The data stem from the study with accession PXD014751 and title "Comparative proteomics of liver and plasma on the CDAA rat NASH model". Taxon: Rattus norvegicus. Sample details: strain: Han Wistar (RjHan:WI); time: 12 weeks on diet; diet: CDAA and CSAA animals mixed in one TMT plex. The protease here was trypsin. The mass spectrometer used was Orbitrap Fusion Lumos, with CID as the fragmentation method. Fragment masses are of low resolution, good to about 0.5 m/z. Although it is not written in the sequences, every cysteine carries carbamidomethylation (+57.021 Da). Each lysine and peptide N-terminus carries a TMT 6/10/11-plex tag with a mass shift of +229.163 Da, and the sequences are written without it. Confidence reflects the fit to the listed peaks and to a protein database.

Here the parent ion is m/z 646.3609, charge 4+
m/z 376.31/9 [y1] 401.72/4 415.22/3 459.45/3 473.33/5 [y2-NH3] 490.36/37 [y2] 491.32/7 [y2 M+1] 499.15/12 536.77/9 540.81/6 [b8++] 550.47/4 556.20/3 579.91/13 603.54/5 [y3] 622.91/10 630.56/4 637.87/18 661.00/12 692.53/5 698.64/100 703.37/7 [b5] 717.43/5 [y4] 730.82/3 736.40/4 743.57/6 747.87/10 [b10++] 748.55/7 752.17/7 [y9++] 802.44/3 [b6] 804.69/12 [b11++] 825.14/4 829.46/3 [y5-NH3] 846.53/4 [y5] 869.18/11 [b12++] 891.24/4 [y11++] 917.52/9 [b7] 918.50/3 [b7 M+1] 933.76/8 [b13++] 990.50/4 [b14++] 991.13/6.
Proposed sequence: TATAEVDYGKLEENLNK
Confidence in the match: 99%
Molecular formula: C105[13C]12H191N24[15N]3O37; Theoretical neutral mass: 2581.4208 Da; Intensity explained: 41%; Cleavages seen: 11 of 16; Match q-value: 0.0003; Source protein: 4-hydroxy-2-oxoglutarate aldolase, mitochondrial (Hoga1, A6JHA2); Location: 41-57; Species: Rattus norvegicus; Termini: one end was not made by the enzyme; Residues the ladder does not order: T1-E5, G9-K10